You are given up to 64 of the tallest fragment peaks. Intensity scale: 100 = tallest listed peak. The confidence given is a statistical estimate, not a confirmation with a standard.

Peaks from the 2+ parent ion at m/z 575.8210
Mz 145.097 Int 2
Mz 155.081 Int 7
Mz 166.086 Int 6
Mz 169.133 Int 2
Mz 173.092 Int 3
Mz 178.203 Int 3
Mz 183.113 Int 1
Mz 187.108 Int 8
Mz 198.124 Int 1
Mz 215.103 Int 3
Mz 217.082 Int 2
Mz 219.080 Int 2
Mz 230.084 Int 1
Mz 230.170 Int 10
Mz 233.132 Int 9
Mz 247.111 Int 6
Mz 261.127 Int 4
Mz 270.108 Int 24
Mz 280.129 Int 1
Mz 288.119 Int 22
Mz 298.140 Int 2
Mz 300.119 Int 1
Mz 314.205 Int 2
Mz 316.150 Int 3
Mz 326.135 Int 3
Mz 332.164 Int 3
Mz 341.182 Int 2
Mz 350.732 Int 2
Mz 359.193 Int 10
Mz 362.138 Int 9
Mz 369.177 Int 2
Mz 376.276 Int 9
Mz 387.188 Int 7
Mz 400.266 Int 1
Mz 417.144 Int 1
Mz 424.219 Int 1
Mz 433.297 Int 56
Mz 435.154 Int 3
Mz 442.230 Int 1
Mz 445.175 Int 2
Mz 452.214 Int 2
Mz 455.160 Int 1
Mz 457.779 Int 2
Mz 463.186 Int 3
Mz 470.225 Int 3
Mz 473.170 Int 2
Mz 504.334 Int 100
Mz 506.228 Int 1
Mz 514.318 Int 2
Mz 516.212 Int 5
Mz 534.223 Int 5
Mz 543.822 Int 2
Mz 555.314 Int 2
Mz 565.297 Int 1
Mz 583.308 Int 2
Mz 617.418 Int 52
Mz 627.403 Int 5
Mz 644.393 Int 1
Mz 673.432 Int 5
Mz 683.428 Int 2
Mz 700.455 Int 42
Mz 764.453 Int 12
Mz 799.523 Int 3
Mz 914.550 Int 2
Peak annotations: {"y1": 376.276, "y2": 433.297, "y3": 504.334, "y4": 617.418, "y5": 764.453, "b2": 173.092, "b3": 288.119, "b4": 387.188, "b5": 534.223, "y5-CH4SO": 700.455, "y6-CH4SO": 799.523, "y7-CH4SO": 914.550, "b2-H2O": 155.081, "b3-H2O": 270.108, "b4-H2O": 369.177, "b5-CH4SO": 470.225, "b5-H2O": 516.212, "b6-CH4SO": 583.308, "a2": 145.097, "a4": 359.193, "a5": 506.228, "prec-CH4SO^2": 543.822, "internal DV-CO": 187.108, "internal DV": 215.103, "internal TD": 217.082, "internal M[+15.9949]I-CO": 233.132, "internal VM[+15.9949]": 247.111, "internal M[+15.9949]I": 261.127, "internal TDV-H2O": 298.140, "internal TDV": 316.150, "internal M[+15.9949]IA": 332.164, "internal DVM[+15.9949]": 362.138, "internal TDVM[+15.9949]": 463.186, "cleaved tag": 230.170}
Possible identities:
  ATDVM[+15.9949]IAGK[+229.1629] [99%]
Theoretical neutral mass: 1149.6267 Da
Backbone bonds with an ion: 7 of 8
Measured neutral mass: 1149.627 Da
Order taken from the database: A1-T2

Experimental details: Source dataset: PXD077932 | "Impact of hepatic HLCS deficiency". The sample was prepared from Mus musculus. The sample: run type: fraction series; material: liver; genotype: Hlcs floxed; time: 24 h fasted; tmt mix: eGFP-injected control and iCre-injected Hlcs liver knockout; fraction: 12. The proteins had been digested by trypsin. How were the spectra acquired? On Orbitrap Fusion Lumos, using HCD.